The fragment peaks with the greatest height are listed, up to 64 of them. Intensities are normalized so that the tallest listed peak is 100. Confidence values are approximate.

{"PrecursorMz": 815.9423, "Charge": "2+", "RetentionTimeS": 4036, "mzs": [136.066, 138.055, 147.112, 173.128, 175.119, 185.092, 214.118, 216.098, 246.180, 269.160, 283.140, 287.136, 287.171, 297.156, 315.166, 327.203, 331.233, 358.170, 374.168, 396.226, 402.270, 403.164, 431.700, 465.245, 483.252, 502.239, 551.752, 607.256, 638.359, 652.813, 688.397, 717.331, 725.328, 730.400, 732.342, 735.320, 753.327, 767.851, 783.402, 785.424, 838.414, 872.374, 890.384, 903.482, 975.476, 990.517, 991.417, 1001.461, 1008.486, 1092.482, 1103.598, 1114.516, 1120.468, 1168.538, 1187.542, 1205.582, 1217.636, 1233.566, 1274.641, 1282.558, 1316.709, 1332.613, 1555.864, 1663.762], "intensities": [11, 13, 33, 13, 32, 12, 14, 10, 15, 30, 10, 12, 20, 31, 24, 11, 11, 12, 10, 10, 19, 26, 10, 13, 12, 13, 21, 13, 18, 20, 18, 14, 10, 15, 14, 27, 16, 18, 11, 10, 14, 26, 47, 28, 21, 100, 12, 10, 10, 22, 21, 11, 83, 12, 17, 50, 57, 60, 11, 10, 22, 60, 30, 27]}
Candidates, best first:
* GGSIVNISSQASQAALK [99%]
Mods: none
Molecular formula: C68H119N21O25
Mass error: +0.9 ppm
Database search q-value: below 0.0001
Measured neutral mass: 1629.870 Da
Residues whose order the peaks leave open: G1-I4, S9-Q10, A11-Q13, A15-L16
Fragment annotation: 147.112: y1; 287.136: internal SQA; 287.171: a4; 297.156: b4-H2O; 315.166: b4; 327.203: internal IVN; 331.233: y3; 358.170: internal ASQA; 374.168: internal SSQA; 396.226: b5-H2O; 402.270: y4; 688.397: y7; 903.482: y9; 990.517: y10; 1103.598: y11; 1217.636: y12; 1316.709: y13

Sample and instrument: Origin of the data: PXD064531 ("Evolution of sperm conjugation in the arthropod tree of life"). Conditions of this sample: organism: Cuerna striata; material: spermatostyles (pooled from several males); extract: SDS-PAGE gel slice, in-gel tryptic digest; fraction: gel slice 3. The digestion used trypsin. Data acquired on Orbitrap Fusion Lumos.